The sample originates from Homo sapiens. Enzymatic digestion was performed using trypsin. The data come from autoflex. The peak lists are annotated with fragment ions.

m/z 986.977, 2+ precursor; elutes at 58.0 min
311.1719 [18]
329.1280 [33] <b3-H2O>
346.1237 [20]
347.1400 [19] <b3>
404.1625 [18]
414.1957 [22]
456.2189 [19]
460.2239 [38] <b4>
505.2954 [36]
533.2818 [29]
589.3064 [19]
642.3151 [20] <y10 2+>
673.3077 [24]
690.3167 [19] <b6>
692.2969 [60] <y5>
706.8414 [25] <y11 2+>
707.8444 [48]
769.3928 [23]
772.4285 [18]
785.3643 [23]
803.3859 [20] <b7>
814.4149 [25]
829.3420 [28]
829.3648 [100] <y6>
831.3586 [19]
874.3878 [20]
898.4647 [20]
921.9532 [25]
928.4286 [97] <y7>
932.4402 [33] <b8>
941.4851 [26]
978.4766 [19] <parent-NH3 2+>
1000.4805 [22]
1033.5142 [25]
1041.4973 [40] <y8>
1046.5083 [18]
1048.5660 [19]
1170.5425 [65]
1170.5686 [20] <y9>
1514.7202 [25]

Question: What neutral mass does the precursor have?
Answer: 1971.939 Da, obtained as 2 × (m/z − 1.00728).

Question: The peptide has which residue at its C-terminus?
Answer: R, arginine.

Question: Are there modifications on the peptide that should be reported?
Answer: Yes. Modification list: carbamidomethylation on C12.

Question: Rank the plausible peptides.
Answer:
* MTNLTELELVHC(+57.02)DLER 99%